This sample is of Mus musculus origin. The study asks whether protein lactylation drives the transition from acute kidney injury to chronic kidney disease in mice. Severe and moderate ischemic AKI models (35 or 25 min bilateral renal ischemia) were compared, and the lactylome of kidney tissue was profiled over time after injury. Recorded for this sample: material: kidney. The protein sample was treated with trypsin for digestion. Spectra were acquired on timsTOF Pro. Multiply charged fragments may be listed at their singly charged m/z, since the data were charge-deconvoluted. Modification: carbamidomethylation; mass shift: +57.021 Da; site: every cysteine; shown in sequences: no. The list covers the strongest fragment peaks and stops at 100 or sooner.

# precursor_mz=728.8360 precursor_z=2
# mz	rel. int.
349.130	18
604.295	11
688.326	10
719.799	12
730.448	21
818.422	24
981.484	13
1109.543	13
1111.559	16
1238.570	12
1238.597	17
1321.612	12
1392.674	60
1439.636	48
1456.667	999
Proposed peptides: {"M[Oxidation]AEQYK[hydroxyisobutyryl]EQAEK": 0.40, "none of these": 0.60}
Fragment annotation:
- 604.295: y5
- 818.422: y6
- 981.484: y7
- 1109.543: y8